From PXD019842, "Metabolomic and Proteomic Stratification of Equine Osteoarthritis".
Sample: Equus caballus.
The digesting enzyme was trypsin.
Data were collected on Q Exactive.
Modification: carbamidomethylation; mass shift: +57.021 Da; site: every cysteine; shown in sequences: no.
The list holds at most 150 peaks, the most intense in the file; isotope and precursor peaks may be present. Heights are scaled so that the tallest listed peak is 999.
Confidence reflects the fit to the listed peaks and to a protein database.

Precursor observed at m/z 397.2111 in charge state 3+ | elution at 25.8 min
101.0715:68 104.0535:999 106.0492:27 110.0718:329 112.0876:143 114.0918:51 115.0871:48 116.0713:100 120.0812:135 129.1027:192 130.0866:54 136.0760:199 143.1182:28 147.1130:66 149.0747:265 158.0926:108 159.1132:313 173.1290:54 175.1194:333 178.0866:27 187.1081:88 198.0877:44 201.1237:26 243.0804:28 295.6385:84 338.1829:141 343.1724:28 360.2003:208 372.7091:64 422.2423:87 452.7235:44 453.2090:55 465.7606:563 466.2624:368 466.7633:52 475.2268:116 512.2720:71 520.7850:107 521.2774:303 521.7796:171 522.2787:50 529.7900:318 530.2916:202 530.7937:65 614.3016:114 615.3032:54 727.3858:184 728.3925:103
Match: MQSVLRDNAR (99%)
Mods: none
Molecular formula: C47H84N18O16S
Intensity explained: 72%
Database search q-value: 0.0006
Protein's organism: Equus caballus
Observed mass: 1188.611 Da
Residues the ladder does not order: L5-R6, N8-A9
Fragment matches:
101.0715  imm. Q
104.0535  imm. M
112.0876  imm. R-17
158.0926  y1-17
159.1132  internal SV-28
175.1194  y1
187.1081  internal SV
243.0804  b2-17
343.1724  y3-17
360.2003  y3
372.7091  y6(2+)
422.2423  y7(2+)
465.7606  y8(2+)
466.2624  y8(2+)+i
466.7633  y8(2+)+2i
475.2268  y4
520.7850  y9-18(2+)
521.2774  y9-17(2+)
521.7796  y9-17(2+)+i
522.2787  y9-17(2+)+2i
529.7900  y9(2+)
530.2916  y9(2+)+i
530.7937  y9(2+)+2i
614.3016  y5-17
615.3032  y5-17+i
727.3858  y6-17
728.3925  y6-17+i